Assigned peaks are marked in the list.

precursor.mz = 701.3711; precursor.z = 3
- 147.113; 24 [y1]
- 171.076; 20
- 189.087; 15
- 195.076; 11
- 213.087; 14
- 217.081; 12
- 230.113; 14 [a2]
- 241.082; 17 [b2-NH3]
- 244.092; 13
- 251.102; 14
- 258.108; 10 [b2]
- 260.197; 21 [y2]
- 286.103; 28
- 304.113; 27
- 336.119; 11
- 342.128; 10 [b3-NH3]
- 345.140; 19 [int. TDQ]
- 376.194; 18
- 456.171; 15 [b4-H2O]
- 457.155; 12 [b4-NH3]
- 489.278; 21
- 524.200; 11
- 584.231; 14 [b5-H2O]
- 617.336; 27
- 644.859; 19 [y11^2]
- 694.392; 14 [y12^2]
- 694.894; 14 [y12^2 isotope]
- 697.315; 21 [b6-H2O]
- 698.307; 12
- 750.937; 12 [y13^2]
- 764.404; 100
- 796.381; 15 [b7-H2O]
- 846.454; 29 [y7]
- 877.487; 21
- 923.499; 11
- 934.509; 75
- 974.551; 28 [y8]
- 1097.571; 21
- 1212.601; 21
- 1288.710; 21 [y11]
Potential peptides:
* QETDQLVSNLKEENTLLK, probability 90%
Share of listed intensity explained: 40%; Bonds covered: 8 of 17; Organism: Mus musculus; Precursor neutral mass: 2101.091 Da; Residues whose order the peaks leave open: Q1-E2, T3-Q5, S8-L10, E12-L16
Likely interfering peptide: STDYGIFQINSR, charge 2, m/z 700.85; its peaks: 189.09 = b2, 304.11 = b3, 376.19 = y3, 489.28 = y4, 524.20 = b5, 617.34 = y5, 764.40 = y6, 877.49 = y7, 934.51 = y8, 1097.57 = y9, 1212.60 = y10

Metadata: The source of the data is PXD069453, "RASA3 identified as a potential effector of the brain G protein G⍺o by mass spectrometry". Sample organism: Mus musculus. The study asks whether activated Gαo directly binds effector proteins in the brain. Gαo complexes were immunopurified from mouse brain lysates pretreated with GDP or GTPγS, with control IgG immunoprecipitations as negative controls, in triplicate, and analysed by LC-MS/MS to find proteins enriched with active Gαo. The proteins had been digested by trypsin. For these measurements the instrument was Q Exactive Plus and fragmentation was done by HCD.